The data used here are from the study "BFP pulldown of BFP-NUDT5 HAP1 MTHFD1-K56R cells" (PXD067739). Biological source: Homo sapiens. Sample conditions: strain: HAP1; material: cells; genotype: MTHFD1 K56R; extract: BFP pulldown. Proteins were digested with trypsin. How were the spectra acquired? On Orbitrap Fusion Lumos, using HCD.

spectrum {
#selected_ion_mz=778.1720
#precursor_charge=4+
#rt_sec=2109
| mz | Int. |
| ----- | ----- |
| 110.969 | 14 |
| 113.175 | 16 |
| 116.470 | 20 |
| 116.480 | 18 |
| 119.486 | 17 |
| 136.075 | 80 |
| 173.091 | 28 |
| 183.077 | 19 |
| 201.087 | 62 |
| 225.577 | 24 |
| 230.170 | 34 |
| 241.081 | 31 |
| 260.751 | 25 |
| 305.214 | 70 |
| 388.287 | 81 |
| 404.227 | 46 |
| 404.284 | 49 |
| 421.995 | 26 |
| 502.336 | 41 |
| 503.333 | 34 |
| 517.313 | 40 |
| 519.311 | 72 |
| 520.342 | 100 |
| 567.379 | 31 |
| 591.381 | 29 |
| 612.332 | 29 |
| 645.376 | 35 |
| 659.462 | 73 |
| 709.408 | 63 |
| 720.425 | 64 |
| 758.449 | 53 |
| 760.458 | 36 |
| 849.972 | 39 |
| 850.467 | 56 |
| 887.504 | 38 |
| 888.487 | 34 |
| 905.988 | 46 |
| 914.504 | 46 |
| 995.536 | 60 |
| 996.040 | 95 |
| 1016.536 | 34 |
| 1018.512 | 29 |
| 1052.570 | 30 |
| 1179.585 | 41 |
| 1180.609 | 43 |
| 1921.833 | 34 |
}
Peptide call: SK(tmtpro)AEAESLYQSK(tmtpro)YEELQITAGR, 99%
Elemental formula: C124[13C]14H223N31[15N]4O45
Precursor mass error: +0.0 ppm
Explained intensity: 46%
Organism: Homo sapiens
Residues whose order the peaks leave open: S1-K2, A5-L8, Y9-Q10, S11-K12, T19-R22
Assigned peaks:
- 404.23: y4
- 517.31: y5
- 645.38: y6
- 758.45: y7
- 887.50: y8
- 1016.54: y9
- 1179.59: y10
- 849.97: y12++
- 995.54: y14++
- 520.34: b2
- 591.38: b3
- 720.43: b4
- 502.34: b2-H2O
- 136.08: Y immonium
- 305.21: intact tag
- 850.47: y12++ M+1
- 996.04: y14++ M+1